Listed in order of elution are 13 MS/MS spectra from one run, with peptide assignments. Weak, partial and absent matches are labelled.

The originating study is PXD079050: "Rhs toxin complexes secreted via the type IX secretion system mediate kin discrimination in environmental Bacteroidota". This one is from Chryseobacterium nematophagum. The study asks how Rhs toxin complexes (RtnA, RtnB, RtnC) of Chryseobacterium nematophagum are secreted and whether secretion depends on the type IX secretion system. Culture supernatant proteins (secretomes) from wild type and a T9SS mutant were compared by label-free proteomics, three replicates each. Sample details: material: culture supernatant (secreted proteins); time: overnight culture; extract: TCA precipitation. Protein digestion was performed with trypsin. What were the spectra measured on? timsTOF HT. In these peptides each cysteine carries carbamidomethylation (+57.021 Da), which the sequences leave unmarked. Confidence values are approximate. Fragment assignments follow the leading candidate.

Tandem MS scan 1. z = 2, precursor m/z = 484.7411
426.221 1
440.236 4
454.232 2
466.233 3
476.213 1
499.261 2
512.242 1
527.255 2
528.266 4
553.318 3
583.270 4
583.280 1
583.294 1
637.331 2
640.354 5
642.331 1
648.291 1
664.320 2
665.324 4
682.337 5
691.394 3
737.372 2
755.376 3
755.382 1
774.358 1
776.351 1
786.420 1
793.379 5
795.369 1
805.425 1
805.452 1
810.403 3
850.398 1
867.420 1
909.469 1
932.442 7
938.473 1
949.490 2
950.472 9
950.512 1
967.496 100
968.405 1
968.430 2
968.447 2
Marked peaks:
512.242	y4
527.255	b6-NH3
583.270	y5
664.320	y6-H2O
665.324	y6-NH3
682.337	y6
793.379	y7-NH3
810.403	y7
850.398	y8-NH3
867.420	y8
Peptide: TGQVASYDK
Reliability: 0.90
Molecular formula: C41H65N11O16
Mass error: +6.8 ppm
Bonds covered: 5 of 8

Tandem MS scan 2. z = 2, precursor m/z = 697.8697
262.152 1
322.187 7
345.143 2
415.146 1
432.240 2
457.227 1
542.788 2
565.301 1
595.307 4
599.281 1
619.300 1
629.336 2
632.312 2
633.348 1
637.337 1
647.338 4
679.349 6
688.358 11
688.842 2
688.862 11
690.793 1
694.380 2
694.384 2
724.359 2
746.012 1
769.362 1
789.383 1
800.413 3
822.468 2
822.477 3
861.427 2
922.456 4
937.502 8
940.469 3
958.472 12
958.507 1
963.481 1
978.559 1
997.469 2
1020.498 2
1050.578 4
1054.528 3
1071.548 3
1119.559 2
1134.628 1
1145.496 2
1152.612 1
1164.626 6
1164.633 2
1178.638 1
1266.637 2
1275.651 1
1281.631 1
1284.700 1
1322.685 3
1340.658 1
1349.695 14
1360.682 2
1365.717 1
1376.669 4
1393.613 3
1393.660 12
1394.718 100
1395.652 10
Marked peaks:
345.143	b3
432.240	y4
595.307	y5
647.338	y11^2
688.862	p-H2O^2
694.380	y6
800.413	b7
822.468	y7
937.502	y8
963.481	b8
1020.498	b9
1050.578	y9
1119.559	b10
1164.626	y10
1275.651	y11-H2O
1394.718	p
Peptide: TENIDKVYGVEK
Reliability: 0.99
Molecular formula: C61H99N15O22
Mass error: +11.4 ppm
Bonds covered: 10 of 11
Protein: Polyprenyl synthetase family protein (D1631_14750, A0A3M7LCG0)
Protein positions: 261-272

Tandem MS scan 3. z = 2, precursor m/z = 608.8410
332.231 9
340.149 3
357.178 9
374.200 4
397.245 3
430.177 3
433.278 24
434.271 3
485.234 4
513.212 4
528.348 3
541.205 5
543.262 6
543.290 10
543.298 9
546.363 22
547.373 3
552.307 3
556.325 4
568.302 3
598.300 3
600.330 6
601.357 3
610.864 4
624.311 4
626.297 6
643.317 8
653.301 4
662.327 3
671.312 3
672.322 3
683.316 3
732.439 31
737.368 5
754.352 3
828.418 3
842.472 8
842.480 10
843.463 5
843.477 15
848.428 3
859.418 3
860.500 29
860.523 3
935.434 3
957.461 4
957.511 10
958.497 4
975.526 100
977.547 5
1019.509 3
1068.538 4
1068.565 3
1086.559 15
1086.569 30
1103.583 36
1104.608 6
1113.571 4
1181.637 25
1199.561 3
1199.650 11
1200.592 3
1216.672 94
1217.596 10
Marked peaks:
332.231	y3
340.149	b3-NH3
357.178	b3
433.278	y4
485.234	b4
528.348	y5-H2O
543.290	y9-H2O^2
546.363	y5
600.330	p-NH3^2
643.317	a5
653.301	b5-H2O
671.312	b5
732.439	y6
842.480	y7-H2O
843.477	y7-NH3
860.500	y7
957.511	y8-H2O
958.497	y8-NH3
975.526	y8
1086.559	y9-NH3
1103.583	y9
1216.672	p
Peptide: LQDQWLTGKK
Reliability: 0.99
Molecular formula: C55H89N15O16
Mass error: +5.2 ppm
Bonds covered: 7 of 9

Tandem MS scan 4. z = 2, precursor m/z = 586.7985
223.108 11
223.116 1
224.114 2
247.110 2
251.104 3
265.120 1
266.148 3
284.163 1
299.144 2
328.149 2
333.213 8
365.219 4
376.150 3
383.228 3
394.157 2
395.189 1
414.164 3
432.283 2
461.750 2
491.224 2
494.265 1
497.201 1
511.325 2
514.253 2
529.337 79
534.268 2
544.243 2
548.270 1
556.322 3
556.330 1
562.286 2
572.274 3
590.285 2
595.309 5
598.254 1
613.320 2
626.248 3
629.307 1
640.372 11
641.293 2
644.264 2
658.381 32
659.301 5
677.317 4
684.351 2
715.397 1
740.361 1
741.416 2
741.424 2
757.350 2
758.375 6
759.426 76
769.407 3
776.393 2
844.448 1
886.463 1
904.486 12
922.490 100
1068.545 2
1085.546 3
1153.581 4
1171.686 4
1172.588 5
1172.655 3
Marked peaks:
223.108	a2
247.110	int(YT-H2O)
251.104	b2
265.120	int(YT)
266.148	int(PVS-H2O)
284.163	int(PVS)
328.149	int(TEP)
333.213	y3
383.228	int(PVSV)
414.164	b3
432.283	y4
461.750	y8^2
497.201	b4-H2O
511.325	y5-H2O
529.337	y5
626.248	b5-H2O
640.372	y6-H2O
644.264	b5
658.381	y6
741.416	y7-H2O
759.426	y7
904.486	y8-H2O
922.490	y8
1085.546	y9
1172.588	p
Peptide: SYYTEPVSVK
Reliability: 0.99
Molecular formula: C54H81N11O18
Mass error: +5.4 ppm
Bonds covered: 7 of 9

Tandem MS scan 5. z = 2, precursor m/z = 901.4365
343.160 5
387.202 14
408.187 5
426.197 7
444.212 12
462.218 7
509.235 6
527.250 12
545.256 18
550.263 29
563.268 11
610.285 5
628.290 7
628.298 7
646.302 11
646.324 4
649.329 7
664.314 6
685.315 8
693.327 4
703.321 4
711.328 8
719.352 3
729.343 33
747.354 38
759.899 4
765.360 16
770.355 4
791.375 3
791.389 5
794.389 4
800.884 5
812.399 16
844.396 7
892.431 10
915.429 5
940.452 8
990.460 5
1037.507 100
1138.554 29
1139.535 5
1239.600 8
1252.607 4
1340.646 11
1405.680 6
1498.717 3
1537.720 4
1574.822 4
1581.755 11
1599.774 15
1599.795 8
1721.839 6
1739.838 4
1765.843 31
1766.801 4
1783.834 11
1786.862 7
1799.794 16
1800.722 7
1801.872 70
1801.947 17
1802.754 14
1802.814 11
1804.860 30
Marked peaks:
343.160	b4-H2O
387.202	y3
444.212	b5-H2O
462.218	b5
545.256	b6-H2O
550.263	y4
563.268	b6
646.302	b7-H2O
649.329	y5
664.314	b7
747.354	b8-H2O
765.360	b8
791.375	y15-H2O^2
794.389	y6-H2O
812.399	y6
844.396	b9-H2O
892.431	p-H2O^2
940.452	y8
1037.507	y9
1138.554	y10
1239.600	y11
1252.607	b13
1340.646	y12
1498.717	y14
1581.755	y15-H2O
1599.774	y15
Peptide: TTTGTTTTPGAYVYPDR
Reliability: 0.99
Molecular formula: C78H120N20O29
Mass error: +3.0 ppm
Bonds covered: 11 of 16
Protein: HmuY protein (D1632_13140, A0A3M7L735)
Protein positions: 318-334

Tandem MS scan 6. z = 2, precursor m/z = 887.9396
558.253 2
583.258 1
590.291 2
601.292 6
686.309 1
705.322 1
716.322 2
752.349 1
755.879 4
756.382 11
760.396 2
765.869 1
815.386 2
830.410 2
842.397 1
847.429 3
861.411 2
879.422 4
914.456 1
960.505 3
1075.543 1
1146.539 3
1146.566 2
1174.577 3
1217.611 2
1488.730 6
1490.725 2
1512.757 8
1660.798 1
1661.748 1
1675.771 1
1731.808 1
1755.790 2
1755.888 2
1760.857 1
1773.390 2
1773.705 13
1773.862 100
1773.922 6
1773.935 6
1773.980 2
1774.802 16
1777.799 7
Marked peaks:
558.253	b5
601.292	y5
705.322	b6
716.322	y6
815.386	y7
861.411	b8
879.422	p-NH3^2
914.456	y8
1174.577	b11
1217.611	y11
Peptide: KENADFGVVVDPDVDR
Reliability: 0.90
Molecular formula: C76H119N21O28
Mass error: +6.4 ppm
Bonds covered: 6 of 15
Protein: Phosphoglucosamine mutase (glmM, A0A3M7TDI4)
Protein positions: 240-255

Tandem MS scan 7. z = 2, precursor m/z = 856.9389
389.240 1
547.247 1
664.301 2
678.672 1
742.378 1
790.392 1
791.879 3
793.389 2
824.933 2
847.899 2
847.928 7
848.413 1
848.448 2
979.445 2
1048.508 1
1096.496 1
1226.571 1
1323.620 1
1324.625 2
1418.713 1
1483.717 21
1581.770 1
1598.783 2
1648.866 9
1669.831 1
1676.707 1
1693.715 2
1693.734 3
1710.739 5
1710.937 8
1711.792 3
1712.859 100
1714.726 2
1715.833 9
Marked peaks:
389.240	y3
824.933	p-CH4SO^2
847.928	p-H2O^2
848.413	p-NH3^2
1324.625	b11
1483.717	y12
1581.770	b13
1712.859	p
Peptide: KTPMELSYM[Oxidation]QVEKI
Reliability: 0.35
Other possibilities: KTPM[Oxidation]ELSYMQVEKI - 0.25
The site of the modification is ambiguous.

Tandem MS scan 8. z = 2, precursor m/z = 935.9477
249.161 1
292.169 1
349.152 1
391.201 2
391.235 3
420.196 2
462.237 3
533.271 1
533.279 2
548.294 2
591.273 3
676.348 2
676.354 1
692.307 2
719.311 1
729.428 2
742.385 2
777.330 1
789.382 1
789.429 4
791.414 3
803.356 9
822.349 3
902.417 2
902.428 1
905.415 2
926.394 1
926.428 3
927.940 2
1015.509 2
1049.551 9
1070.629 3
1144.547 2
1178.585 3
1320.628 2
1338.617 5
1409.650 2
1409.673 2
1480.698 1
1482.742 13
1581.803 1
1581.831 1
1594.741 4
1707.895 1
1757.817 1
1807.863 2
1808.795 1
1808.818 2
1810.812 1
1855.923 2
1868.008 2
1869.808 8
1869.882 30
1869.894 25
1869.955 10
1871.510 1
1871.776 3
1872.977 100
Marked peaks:
249.161	a2
391.201	b3
462.237	b4
533.271	b5
548.294	y4
676.348	y5
789.429	y6
822.349	b7
1049.551	y8
1178.585	y9
1320.628	y10-H2O
1338.617	y10
1409.650	y11
1480.698	y12
1594.741	y13
1757.817	y14
Peptide: IYNAACEPYLQQLCK
Reliability: 0.90
Molecular formula: C82H127N21O25S2
Mass error: +2.9 ppm
Bonds covered: 10 of 14
Protein: UDP-N-acetylglucosamine 1-carboxyvinyltransferase (murA, A0A3M7TIF0)
Protein positions: 190-204

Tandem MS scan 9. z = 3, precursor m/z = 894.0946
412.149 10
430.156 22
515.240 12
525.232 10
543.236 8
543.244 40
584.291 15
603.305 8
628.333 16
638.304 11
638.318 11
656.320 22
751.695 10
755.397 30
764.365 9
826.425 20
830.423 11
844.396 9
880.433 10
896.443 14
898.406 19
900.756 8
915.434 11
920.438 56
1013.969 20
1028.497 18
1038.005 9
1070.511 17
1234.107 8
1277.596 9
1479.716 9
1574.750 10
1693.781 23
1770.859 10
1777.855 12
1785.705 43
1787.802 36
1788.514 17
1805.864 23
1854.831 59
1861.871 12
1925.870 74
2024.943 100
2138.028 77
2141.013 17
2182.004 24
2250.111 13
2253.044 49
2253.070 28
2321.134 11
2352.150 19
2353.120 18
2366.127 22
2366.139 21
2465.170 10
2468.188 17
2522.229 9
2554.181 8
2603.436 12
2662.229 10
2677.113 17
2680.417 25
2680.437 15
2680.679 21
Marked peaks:
412.149	b5-H2O
430.156	b5
525.232	b6-H2O
543.244	b6
628.333	a7
638.318	b7-H2O
656.320	b7
755.397	b8
826.425	b9
920.438	y7
1070.511	b21-H2O^2
1854.831	y16
1861.871	y17-CH4SO
1925.870	y17
2024.943	y18
2138.028	y19
2366.127	y21
Peptide: AGDADIIVAGGMENM[Oxidation]SLVPHYYNAR
Reliability: 0.60
Other possibilities: AGDADIIVAGGM[Oxidation]ENMSLVPHYYNAR - 0.25
The site of the modification is ambiguous.

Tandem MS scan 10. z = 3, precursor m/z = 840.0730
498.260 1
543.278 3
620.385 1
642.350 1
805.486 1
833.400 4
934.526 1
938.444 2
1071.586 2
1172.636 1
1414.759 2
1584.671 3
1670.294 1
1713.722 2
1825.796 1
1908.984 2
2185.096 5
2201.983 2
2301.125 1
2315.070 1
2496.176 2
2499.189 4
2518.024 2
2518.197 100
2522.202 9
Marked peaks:
805.486	y7
934.526	y8
1071.586	y9
1172.636	y10
1414.759	y12
1584.671	b13
1713.722	b14
1908.984	y16
2185.096	y18
2201.983	b18
2315.070	b19
2518.197	p
Peptide: MSDFEHKNDELTHEIFVELGK
Reliability: 0.90
Molecular formula: C111H168N28O37S
Mass error: +5.0 ppm
Bonds covered: 9 of 20
Protein: DUF47 domain-containing protein (D1631_14760, A0A3M7LBC6)
Protein positions: 53-73
Probably mixed in: VTDNLVAM[Oxidation]SEEFNHGIKDFDLNDDTMLKK, 4+, precursor 839.65. Ions: b5 543.278, y5 620.385, b6 642.350, y21 2496.176

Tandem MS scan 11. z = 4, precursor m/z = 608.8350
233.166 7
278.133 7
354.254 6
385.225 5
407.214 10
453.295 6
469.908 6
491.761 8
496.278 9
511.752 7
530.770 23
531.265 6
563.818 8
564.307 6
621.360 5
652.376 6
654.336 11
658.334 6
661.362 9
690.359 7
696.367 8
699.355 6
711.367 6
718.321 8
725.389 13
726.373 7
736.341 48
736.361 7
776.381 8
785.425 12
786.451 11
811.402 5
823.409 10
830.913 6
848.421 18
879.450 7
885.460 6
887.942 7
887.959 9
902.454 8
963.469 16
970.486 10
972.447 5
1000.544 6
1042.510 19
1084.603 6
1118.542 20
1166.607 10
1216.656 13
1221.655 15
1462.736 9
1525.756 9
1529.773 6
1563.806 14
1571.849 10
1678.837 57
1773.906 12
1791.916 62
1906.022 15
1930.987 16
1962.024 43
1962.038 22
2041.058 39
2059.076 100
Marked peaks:
233.166	a2
385.225	y3
496.278	int(PGIID)
652.376	y6
830.913	y14-H2O^2
887.942	y15-NH3^2
1084.603	y9
1216.656	p^2
1221.655	y10
1563.806	y13
1678.837	y14
1773.906	y15-H2O
1791.916	y15
1962.024	y17
2041.058	y18-H2O
2059.076	y18
Peptide: FLLPGIIDDQVHFREPGLTHK
Reliability: 0.90
Molecular formula: C113H174N30O30
Mass error: +4.0 ppm
Bonds covered: 9 of 20

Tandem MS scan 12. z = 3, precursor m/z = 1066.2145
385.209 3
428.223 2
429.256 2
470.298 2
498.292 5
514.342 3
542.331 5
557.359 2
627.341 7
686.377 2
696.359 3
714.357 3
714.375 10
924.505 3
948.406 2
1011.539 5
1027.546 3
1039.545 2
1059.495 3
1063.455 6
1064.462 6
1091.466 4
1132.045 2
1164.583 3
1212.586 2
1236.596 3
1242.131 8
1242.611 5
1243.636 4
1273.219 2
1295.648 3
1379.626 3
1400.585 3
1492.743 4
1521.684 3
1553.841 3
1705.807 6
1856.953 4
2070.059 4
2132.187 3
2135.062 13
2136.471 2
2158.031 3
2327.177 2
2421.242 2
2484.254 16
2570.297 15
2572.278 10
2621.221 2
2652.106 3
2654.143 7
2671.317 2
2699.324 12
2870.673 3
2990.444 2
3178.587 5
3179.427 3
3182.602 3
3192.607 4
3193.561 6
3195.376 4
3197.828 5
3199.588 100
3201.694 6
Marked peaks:
385.209	b4
470.298	a5
498.292	b5
557.359	y5
627.341	b6
686.377	a7
696.359	b7-H2O
714.375	b7
924.505	b9
1011.539	b10
1242.131	y24^2
1553.841	y15
1856.953	y18
2570.297	y25
2699.324	y26
Peptide: LAEALESPISDVDGM[Oxidation]VIAAHSDTGMLPLLSK
Reliability: 0.85
Other possibilities: LAEALESPISDVDGMVIAAHSDTGM[Oxidation]LPLLSK - 0.05
The site of the modification is ambiguous.
Molecular formula: C138H230N34O48S2
Mass error: +5.4 ppm
Bonds covered: 9 of 30
Protein: Malate dehydrogenase (D1631_07460, A0A3M7LBH1)
Protein positions: 156-186

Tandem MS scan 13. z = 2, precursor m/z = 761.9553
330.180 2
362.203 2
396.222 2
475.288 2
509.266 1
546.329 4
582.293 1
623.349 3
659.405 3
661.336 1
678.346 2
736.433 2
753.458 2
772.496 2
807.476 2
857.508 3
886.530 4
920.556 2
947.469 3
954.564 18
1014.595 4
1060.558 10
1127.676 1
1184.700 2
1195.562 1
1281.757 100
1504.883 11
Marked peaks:
362.203	y4
396.222	b4
475.288	y5
546.329	y6
623.349	int(PGIQNI)
659.405	y7
772.496	y8
886.530	y9
1014.595	y10
1127.676	y11
1184.700	y12
1281.757	y13
Peptide: QIPGIQNIIAIASGK
Reliability: 0.99
Molecular formula: C68H119N19O20
Mass error: +5.4 ppm
Bonds covered: 10 of 14